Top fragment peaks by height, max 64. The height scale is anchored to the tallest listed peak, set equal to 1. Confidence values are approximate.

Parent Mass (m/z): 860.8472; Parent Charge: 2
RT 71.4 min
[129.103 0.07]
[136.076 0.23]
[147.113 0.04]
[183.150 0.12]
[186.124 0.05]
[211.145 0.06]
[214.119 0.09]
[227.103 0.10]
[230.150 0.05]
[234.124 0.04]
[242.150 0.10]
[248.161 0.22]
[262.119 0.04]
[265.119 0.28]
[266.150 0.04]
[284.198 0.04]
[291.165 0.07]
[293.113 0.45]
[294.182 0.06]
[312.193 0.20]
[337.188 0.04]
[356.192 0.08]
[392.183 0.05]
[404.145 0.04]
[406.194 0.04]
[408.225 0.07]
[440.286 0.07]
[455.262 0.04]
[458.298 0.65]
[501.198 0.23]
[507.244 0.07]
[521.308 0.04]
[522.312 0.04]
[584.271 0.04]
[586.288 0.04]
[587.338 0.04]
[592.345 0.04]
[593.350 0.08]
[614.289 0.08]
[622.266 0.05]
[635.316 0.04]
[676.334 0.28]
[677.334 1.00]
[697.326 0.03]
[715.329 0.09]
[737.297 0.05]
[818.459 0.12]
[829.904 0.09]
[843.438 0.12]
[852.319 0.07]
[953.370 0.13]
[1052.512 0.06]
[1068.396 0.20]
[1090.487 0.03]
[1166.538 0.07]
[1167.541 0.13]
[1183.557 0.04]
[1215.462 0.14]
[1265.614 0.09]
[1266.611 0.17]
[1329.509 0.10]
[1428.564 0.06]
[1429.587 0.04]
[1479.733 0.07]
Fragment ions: y1-H2O 129.103, immonium Y 136.076, y1 147.113, y2-H2O 186.124, a2 265.119, y3 291.165, b2 293.113, b3 392.183, y4 406.194, y5 507.244, y6 622.266, y7 737.297, y8 852.319, y9 953.370, y10 1068.396, y11 1215.462, y12 1329.509, y13 1428.564
Leading candidate: YEVNFDTDDDTDSGK
Posterior probability: 0.99
Elemental formula: C71H101N17O33 | Monoisotopic mass: 1719.6748 Da | Precursor mass error: +2.9 ppm | Order not shown by the fragments: Y1-E2, S13-G14

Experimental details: Proteins were subjected to digestion with trypsin. Note that fragmentation was by HCD.